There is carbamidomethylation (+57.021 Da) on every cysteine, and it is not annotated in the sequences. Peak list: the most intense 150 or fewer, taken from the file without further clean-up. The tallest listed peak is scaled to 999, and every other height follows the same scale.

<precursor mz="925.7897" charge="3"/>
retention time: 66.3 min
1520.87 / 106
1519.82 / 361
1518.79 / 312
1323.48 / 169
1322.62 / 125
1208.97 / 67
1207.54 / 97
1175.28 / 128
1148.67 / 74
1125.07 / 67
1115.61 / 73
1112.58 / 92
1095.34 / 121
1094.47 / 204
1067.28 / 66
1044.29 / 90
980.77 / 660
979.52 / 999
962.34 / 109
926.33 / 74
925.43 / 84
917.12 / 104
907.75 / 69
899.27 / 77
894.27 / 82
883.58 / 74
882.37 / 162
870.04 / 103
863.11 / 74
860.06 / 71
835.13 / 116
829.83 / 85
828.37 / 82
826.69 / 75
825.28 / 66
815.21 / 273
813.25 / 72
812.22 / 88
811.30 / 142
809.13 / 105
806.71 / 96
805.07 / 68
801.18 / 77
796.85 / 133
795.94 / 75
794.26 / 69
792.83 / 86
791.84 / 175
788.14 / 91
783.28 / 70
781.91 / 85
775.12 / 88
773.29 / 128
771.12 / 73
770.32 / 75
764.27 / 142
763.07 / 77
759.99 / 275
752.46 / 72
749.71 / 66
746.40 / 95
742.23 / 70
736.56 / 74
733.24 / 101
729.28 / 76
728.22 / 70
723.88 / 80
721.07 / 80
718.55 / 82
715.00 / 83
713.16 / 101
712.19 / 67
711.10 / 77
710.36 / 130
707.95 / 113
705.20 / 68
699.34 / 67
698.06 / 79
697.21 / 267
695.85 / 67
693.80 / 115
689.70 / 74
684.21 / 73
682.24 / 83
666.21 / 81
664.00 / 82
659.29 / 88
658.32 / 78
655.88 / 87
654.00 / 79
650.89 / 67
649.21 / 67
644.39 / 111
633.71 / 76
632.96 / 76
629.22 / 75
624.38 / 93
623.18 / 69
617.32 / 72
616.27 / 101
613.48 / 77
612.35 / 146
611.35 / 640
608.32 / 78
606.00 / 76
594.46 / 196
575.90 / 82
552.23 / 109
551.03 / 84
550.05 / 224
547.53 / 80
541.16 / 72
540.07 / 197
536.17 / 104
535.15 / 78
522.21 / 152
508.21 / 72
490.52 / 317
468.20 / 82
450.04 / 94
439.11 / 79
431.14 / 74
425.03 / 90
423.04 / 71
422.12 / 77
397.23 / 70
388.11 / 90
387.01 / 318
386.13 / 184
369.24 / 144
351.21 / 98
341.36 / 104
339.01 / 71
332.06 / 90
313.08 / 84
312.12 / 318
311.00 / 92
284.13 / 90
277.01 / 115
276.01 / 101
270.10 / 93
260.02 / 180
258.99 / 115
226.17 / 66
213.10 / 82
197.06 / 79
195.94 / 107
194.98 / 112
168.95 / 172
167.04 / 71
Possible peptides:
- EM(+15.99)QYM(+15.99)IAVMQPVDIDPATVPKPNR (95%)
Mods: oxidation on M2 and oxidation on M5
Calculated mass: 2774.3441 Da
Precursor error: +1.1 ppm
Cleavages seen: 11 of 23
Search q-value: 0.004
Neutral mass: 2774.347 Da
Peaks accounted for:
  386.13 y3
  611.35 y5
  710.36 y6
  882.37 y8
  979.52 y9
  490.52 y9^2+
  1094.47 y10
  1207.54 y11
  1322.62 y12
  1518.79 y14
  759.99 y14^2+
  277.01 b2
  899.27 b7
  258.99 b2-H2O
  387.01 b3-H2O
  697.21 b5-H2O
  811.30 y7 or b6-NH3
  612.35 y5 iso1
  1095.34 y10 iso1
  1519.82 y14 iso1

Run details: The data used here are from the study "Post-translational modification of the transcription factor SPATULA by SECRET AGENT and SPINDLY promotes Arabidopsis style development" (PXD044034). Organism of origin: Arabidopsis thaliana. The sample was digested using trypsin. MS2 spectra: HCD, acquired on Orbitrap Fusion. Low-resolution MS/MS; allow 0.5 m/z on fragment masses.